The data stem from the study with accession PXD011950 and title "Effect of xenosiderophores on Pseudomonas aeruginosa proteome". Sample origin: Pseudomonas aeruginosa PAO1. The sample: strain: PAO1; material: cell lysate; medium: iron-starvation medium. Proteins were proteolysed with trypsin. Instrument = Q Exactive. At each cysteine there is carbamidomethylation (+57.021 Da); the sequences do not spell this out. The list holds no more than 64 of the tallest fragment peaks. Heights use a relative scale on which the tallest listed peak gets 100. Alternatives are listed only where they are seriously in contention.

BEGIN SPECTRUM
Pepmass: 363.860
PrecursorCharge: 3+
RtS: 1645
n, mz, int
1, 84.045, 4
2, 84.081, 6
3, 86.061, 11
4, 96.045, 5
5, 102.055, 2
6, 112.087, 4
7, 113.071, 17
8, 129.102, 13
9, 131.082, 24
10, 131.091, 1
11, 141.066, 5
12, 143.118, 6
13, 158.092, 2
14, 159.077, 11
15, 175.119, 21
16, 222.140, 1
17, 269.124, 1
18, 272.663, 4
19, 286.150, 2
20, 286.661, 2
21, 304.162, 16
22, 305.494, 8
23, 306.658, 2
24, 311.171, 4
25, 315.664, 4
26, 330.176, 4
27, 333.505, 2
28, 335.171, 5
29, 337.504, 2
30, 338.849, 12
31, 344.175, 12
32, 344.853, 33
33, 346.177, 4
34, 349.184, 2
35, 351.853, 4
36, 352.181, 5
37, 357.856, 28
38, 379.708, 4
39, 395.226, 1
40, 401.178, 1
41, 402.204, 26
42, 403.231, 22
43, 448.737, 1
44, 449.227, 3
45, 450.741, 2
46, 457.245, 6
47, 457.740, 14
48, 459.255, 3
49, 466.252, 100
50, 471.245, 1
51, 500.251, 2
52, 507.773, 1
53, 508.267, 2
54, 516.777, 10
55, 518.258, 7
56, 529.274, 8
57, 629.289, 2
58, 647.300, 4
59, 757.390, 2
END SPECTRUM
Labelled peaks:
y1 +R 175.12
y2 +E 304.16
y3 +V 403.23
y4 +D 518.26
y5 +E 647.30
y6 2+ +R 402.20
y7 2+ +K 466.25
y7 3+ 311.17
y8 2+ +T 516.78
y8 3+ 344.85
b2 +GT 159.08
b4 2+ +KR 222.14
b5 2+ +E 286.66
b6 2+ +D 344.18
y1-NH3 158.09
y2-H2O 286.15
y4-H2O 500.25
y5-H2O 629.29
y7-H2O 2+ 457.25
y7-NH3 2+ 457.74
y8-H2O 2+ 507.77
y8-NH3 2+ 508.27
b2-H2O 141.07
b6-H2O 2+ 335.17
b8-H2O 2+ 449.23
a2 131.08
precursor-H2O 3+ 357.86
internal-RED 401.18
internal-KRED 529.27
immonium E-H2O 84.05
immonium K-NH3 84.08
immonium E 102.06
immonium R-NH3 112.09
Top hit: GTKREDVER (prob. 99%)
Molecular formula: C43H76N16O17 | Cleavages seen: 8 of 8 | Source protein: Elongation factor Tu (tufA, P09591) | Position in protein: 284-292 | Taxon: Pseudomonas aeruginosa